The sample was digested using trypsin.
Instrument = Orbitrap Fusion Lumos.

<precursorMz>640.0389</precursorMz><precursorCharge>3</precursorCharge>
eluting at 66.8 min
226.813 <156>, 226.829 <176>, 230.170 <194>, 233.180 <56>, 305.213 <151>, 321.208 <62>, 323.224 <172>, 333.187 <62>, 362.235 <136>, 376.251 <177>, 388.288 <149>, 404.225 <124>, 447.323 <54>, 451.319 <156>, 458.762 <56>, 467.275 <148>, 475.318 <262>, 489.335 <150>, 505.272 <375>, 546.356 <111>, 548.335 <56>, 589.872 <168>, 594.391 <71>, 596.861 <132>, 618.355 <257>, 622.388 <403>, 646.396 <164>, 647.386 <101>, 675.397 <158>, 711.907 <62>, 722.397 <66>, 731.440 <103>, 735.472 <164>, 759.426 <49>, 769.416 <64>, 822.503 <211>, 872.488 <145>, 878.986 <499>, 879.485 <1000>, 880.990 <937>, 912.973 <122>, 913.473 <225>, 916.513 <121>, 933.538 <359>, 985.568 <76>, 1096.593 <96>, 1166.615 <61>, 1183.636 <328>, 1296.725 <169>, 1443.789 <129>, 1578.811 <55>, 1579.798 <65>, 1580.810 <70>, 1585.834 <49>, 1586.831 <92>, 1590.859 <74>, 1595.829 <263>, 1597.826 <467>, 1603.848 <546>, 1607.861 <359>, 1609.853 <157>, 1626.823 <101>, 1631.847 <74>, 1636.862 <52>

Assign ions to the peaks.
933.538 is y5, 467.275 is y5(2+), 1183.636 is y7 +SY, 1296.725 is y8 +I, 1443.789 is y9 +F, 722.397 is y9(2+), 362.235 is b1 +[+304.2071]-G, 475.318 is b2 +L, 622.388 is b3 +F, 735.472 is b4 +I, 822.503 is b5 +S, 985.568 is b6 +Y, 916.513 is y5-17, 458.762 is y5-17(2+), 1166.615 is y7-17, 447.323 is a2, 594.391 is a3, 759.426 is internal-PNK[+304.2071]D, 305.213 is cleaved tag

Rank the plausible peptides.
1. [+304.2071]-GLFISYPNK[+304.2071]DR [high, 99%]

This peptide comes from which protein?
NAD-dependent malic enzyme (maeA, Q6MJE4), residues 124 to 134.

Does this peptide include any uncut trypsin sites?
Missed cleavage count: 1; located after K9.

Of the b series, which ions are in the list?
b1, b2, b3, b4, b5 and b6.

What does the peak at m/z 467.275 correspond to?
m/z 467.275 represents y5(2+), namely the last 5 residues (PNKDR), charge 2+.